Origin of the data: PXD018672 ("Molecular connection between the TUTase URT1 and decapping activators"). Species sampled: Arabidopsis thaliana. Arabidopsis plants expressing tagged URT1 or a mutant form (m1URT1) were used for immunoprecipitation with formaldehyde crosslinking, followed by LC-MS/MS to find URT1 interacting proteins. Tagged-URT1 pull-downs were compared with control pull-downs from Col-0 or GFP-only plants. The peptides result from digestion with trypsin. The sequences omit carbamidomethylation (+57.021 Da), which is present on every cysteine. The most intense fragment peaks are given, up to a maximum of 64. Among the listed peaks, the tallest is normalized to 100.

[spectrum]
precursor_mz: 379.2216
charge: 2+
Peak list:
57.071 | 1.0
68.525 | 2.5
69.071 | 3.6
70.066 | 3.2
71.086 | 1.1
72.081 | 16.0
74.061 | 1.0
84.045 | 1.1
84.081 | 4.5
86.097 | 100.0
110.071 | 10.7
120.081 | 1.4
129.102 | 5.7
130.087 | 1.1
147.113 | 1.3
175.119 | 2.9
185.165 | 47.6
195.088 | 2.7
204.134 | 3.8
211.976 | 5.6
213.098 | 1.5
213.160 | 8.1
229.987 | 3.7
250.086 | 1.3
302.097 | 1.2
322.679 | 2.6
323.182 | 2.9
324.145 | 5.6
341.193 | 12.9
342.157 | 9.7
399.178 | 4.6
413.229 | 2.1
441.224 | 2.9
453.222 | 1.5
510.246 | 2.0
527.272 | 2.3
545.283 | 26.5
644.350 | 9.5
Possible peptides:
1) IVGFHGK | possible
2) LVGFHGK | possible
Precursor neutral mass: 756.429 Da
Assignments (best match):
| m/z | ion |
|---|---|
| 72.081 | immonium V |
| 84.081 | immonium K-NH3 |
| 86.097 | immonium L/I |
| 110.071 | immonium H |
| 120.081 | immonium F |
| 129.102 | y1-H2O |
| 130.087 | y1-NH3 |
| 147.113 | y1 |
| 185.165 | a2 |
| 195.088 | int. HG |
| 204.134 | y2 |
| 213.160 | b2 |
| 322.679 | y6(2+) |
| 323.182 | y3-H2O |
| 341.193 | y3 |
| 342.157 | int. GFH |
| 399.178 | int. GFHG |
| 441.224 | int. VGFH |
| 545.283 | y5 |
| 644.350 | y6 |